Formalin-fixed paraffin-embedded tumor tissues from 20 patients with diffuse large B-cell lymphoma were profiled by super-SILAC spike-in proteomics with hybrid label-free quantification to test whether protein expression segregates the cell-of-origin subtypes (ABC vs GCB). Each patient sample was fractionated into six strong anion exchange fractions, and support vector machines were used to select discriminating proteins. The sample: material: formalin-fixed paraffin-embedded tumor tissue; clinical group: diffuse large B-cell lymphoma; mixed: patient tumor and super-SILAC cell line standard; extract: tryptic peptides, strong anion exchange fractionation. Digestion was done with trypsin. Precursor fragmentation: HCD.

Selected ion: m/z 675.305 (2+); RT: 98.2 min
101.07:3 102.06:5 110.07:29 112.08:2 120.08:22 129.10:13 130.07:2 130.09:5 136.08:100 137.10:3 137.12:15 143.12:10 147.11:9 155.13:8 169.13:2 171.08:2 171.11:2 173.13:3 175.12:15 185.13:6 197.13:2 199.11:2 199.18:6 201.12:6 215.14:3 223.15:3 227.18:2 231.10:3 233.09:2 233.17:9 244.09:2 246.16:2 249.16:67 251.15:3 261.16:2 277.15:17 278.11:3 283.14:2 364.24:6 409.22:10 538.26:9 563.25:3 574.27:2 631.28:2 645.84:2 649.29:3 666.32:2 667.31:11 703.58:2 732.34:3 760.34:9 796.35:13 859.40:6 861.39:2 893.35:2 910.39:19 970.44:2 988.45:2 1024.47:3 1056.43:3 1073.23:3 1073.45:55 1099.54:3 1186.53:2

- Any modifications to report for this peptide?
  Yes, list deamidation on Q5.

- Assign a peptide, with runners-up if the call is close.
  YIYNQ[+0.9840]EEYAR [very high, 98%]

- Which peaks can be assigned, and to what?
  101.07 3 ?
102.06 5 immonium E
110.07 29 ?
112.08 2 ?
120.08 22 ?
129.10 13 ?
130.07 2 ?
130.09 5 ?
136.08 100 immonium Y
137.10 3 ?
137.12 15 ?
143.12 10 ?
147.11 9 ?
155.13 8 ?
169.13 2 ?
171.08 2 ?
171.11 2 ?
173.13 3 ?
175.12 15 y1
185.13 6 ?
197.13 2 ?
199.11 2 ?
199.18 6 ?
201.12 6 ?
215.14 3 ?
223.15 3 ?
227.18 2 ?
231.10 3 ?
233.09 2 ?
233.17 9 ?
244.09 2 internal NQ[+0.9840]
246.16 2 y2
249.16 67 a2
251.15 3 ?
261.16 2 ?
277.15 17 b2
278.11 3 internal YN
283.14 2 ?
364.24 6 ?
409.22 10 y3
538.26 9 y4
563.25 3 ?
574.27 2 ?
631.28 2 ?
645.84 2 ?
649.29 3 y5-18
666.32 2 ?
667.31 11 y5
703.58 2 ?
732.34 3 ?
760.34 9 ?
796.35 13 y6
859.40 6 ?
861.39 2 ?
893.35 2 ?
910.39 19 y7
970.44 2 ?
988.45 2 ?
1024.47 3 ?
1056.43 3 y8-17
1073.23 3 ?
1073.45 55 y8
1099.54 3 ?
1186.53 2 y9

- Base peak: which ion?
  m/z 136.08 is due to immonium Y, that is, the immonium ion of tyrosine.

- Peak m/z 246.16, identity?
  That's y2 at m/z 246.16, in other words the last 2 residues (AR), charge 1+.

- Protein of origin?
  HLA class II histocompatibility antigen, DR beta 4 chain (HLA-DRB4, P13762), residues 59 to 68.

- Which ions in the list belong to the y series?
  y1, y2, y3, y4, y5, y6, y7, y8 and y9.